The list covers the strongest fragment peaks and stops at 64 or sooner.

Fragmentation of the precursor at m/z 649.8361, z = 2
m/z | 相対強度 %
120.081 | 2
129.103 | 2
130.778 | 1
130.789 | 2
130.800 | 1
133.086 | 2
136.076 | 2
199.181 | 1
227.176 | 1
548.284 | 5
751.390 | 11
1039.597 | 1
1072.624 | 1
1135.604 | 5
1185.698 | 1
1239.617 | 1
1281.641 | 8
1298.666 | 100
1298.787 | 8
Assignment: RLYDWGLRGY, tentative
Precursor neutral mass: 1297.658 Da
Fragment annotation: 1298.666 (p); 751.390 (y6); 548.284 (b4); 136.076 (immonium Y)

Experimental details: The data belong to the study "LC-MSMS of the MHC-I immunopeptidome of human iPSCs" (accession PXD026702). organism=Homo sapiens. The study profiles MHC class I-presented peptides of human induced pluripotent stem cells to find pluripotency-associated peptides that could serve as shared tumor-specific antigens. Three iPSC lines were analysed either untreated or after interferon gamma treatment to raise MHC-I levels, each in two technical injections. There was no protease digestion in this experiment. MS instrument: Q Exactive HF.